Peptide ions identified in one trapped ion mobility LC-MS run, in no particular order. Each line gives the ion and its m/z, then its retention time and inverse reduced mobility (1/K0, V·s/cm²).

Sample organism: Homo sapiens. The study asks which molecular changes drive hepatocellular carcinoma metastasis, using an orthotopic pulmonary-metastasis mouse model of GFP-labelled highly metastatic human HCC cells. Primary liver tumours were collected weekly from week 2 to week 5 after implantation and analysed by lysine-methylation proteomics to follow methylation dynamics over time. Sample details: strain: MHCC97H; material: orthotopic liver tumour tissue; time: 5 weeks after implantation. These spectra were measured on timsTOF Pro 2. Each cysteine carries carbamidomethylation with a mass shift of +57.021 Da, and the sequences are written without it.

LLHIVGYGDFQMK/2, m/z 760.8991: 42.7 min, 1/K0 1.032
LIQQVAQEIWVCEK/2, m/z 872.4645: 47.0 min, 1/K0 1.105
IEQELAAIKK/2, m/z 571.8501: 19.7 min, 1/K0 0.909
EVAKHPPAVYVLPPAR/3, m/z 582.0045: 27.2 min, 1/K0 0.838
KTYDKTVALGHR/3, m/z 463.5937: 9.4 min, 1/K0 0.783
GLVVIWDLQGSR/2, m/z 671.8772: 52.1 min, 1/K0 0.957
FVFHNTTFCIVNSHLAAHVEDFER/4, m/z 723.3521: 45.7 min, 1/K0 0.962
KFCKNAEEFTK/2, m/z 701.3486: 10.7 min, 1/K0 0.989
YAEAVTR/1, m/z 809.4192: 9.8 min, 1/K0 1.311
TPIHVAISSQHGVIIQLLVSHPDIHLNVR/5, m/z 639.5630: 50.0 min, 1/K0 0.945
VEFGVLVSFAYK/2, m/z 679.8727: 58.7 min, 1/K0 0.965
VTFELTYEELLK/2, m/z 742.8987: 53.6 min, 1/K0 1.037
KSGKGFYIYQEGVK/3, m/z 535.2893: 21.2 min, 1/K0 0.811
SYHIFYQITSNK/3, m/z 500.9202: 32.4 min, 1/K0 0.782
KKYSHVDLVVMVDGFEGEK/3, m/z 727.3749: 38.8 min, 1/K0 0.914
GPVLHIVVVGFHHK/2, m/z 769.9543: 31.6 min, 1/K0 1.097
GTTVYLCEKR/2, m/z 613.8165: 15.5 min, 1/K0 0.922
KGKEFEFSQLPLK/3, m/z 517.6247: 33.5 min, 1/K0 0.835
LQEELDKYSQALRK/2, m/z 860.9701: 25.7 min, 1/K0 1.115